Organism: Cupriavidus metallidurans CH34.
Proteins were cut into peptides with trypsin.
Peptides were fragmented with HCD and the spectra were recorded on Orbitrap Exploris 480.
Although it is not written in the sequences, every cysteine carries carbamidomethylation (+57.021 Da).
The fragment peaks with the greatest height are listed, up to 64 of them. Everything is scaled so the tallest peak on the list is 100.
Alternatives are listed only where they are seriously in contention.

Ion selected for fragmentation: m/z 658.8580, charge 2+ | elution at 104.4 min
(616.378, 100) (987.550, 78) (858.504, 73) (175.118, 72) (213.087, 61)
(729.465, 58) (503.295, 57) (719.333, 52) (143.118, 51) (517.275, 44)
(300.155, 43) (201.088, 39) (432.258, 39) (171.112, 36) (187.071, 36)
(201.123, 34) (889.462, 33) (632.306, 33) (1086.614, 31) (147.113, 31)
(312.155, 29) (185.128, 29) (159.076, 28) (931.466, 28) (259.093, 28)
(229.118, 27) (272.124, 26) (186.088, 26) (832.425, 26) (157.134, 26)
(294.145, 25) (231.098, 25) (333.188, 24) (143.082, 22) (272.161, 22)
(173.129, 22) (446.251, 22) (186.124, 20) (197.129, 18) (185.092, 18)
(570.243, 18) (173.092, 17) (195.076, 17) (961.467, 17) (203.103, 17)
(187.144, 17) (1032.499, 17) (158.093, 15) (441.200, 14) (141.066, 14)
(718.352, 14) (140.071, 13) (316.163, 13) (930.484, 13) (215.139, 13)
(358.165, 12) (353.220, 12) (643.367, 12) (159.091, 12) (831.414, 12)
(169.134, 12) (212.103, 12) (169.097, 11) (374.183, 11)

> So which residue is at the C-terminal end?
R (arginine).

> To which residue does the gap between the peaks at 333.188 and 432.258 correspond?
The peaks are 99.070 apart, matching valine (V) with residue mass 99.068.

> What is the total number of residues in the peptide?
Residues: 12.

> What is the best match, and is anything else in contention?
ETVEEILAVASR
Posterior probability: 99%

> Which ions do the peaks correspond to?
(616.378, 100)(y6) (987.550, 78)(y9) (858.504, 73)(y8) (175.118, 72)(y1) (213.087, 61)(b2-18)
(729.465, 58)(y7) (503.295, 57)(y5) (719.333, 52)(?) (143.118, 51)(?) (517.275, 44)(?)
(300.155, 43)(?) (201.088, 39)(?) (432.258, 39)(y4) (171.112, 36)(?) (187.071, 36)(?)
(201.123, 34)(?) (889.462, 33)(?) (632.306, 33)(?) (1086.614, 31)(y10) (147.113, 31)(?)
(312.155, 29)(b3-18) (185.128, 29)(?) (159.076, 28)(?) (931.466, 28)(?) (259.093, 28)(?)
(229.118, 27)(?) (272.124, 26)(?) (186.088, 26)(?) (832.425, 26)(?) (157.134, 26)(?)
(294.145, 25)(?) (231.098, 25)(b2) (333.188, 24)(y3) (143.082, 22)(?) (272.161, 22)(?)
(173.129, 22)(?) (446.251, 22)(?) (186.124, 20)(?) (197.129, 18)(?) (185.092, 18)(?)
(570.243, 18)(b5-18) (173.092, 17)(?) (195.076, 17)(?) (961.467, 17)(?) (203.103, 17)(a2)
(187.144, 17)(?) (1032.499, 17)(?) (158.093, 15)(y1-17) (441.200, 14)(b4-18) (141.066, 14)(?)
(718.352, 14)(?) (140.071, 13)(?) (316.163, 13)(y3-17) (930.484, 13)(?) (215.139, 13)(?)
(358.165, 12)(?) (353.220, 12)(?) (643.367, 12)(?) (159.091, 12)(?) (831.414, 12)(?)
(169.134, 12)(?) (212.103, 12)(?) (169.097, 11)(?) (374.183, 11)(?)

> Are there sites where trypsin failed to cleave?
No missed cleavages.

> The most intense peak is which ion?
The signal at m/z 616.378 corresponds to y6, namely the last 6 residues (LAVASR), charge 1+.

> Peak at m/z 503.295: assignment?
m/z 503.295 is labelled y5, which refers to the last 5 residues (AVASR), charge 1+.

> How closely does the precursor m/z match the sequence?
The calculated value is m/z 658.8564, and the resulting error is +2.4 ppm.